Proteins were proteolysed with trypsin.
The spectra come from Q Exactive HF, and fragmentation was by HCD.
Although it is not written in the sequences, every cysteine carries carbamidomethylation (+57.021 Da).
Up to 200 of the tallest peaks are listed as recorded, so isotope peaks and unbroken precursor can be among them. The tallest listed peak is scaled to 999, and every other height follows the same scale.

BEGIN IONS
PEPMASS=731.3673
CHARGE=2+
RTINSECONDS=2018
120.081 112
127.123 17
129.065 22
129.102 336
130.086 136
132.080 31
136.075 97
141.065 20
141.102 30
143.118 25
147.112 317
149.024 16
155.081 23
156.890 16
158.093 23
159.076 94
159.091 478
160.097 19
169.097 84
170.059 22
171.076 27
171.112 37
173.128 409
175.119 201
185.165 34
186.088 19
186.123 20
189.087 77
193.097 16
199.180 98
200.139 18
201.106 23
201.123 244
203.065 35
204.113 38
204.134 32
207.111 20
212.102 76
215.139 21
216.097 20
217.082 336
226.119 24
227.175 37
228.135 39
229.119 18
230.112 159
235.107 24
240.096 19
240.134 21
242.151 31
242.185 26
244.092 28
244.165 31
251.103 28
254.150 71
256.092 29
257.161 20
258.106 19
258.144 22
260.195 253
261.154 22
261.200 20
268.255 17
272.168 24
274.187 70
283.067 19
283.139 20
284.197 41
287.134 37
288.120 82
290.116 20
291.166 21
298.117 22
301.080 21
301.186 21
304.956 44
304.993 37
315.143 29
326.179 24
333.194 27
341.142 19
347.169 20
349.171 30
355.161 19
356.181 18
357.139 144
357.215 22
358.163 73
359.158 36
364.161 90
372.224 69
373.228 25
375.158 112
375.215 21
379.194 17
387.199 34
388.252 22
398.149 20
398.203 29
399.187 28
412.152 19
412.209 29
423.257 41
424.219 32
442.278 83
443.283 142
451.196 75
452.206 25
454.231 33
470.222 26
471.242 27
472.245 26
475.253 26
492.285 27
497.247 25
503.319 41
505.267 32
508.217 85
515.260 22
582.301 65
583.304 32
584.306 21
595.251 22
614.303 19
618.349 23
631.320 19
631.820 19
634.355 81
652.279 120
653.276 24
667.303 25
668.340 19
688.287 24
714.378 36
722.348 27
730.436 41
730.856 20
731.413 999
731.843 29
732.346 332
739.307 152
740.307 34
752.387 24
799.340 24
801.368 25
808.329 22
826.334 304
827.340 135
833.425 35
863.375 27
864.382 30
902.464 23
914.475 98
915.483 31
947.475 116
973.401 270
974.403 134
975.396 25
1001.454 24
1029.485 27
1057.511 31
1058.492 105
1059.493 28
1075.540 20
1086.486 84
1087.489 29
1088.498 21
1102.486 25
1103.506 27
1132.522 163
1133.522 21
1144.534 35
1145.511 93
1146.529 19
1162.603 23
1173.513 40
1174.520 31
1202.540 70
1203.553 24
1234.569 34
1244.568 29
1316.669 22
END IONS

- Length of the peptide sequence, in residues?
  Peptide length = 12 residues.

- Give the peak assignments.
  {"147.112": "y1+ +K", "260.195": "y2+ +L", "503.319": "y4+ +KD", "618.349": "y5+ +D", "833.425": "y7+ +SQ", "947.475": "y8+ +N", "1075.540": "y9+ +Q", "201.123": "b2+ +SL", "387.199": "b3+ +W", "515.260": "b4+ +Q", "1202.540": "b10+", "129.102": "y1-H2O+", "130.086": "y1-NH3+", "242.185": "y2-H2O+", "357.215": "y3-H2O+", "1057.511": "y9-H2O+", "497.247": "b4-H2O+", "173.128": "a2+", "159.091": "immonium W", "160.097": "immonium W 13C", "261.200": "y2+ 13C", "1203.553": "b10+ 13C"}

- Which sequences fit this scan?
  SLWQNSQDKDLK 99%

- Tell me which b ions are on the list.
  b2, b3, b4 and b10.

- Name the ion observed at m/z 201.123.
  The ion b2+ gives the peak at m/z 201.123; it corresponds to the first 2 residues (SL), charge 1+.